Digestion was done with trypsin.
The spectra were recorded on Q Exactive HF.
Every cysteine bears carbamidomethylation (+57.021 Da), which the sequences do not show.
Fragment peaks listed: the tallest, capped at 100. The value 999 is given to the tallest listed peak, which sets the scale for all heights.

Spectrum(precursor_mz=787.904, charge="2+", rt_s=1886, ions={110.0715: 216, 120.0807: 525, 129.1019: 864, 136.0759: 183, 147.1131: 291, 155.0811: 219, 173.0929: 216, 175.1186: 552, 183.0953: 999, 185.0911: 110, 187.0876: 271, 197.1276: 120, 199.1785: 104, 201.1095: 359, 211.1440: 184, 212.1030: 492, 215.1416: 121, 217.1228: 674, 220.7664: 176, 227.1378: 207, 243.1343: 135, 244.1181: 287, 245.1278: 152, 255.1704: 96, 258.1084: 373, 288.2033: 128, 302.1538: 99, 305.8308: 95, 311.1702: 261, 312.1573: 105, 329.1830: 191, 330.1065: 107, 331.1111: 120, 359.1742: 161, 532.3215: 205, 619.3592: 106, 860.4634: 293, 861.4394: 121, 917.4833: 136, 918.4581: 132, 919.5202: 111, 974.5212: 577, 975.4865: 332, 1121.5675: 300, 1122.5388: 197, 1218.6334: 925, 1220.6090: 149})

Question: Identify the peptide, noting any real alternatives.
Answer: EAGVPFGGPGSSPFLR (confidence 99%)

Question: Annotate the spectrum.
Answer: immonium F = 120.0807; a2 = 173.0929; y1 = 175.1186; int(GGP) = 212.1030; b3 = 258.1084; y2 = 288.2033; int(PFGG) = 359.1742; y4 = 532.3215; y5 = 619.3592; y8 = 860.4634; y9 = 917.4833; y10 = 974.5212; y11 = 1121.5675; b13-H2O = 1122.5388; y12 = 1218.6334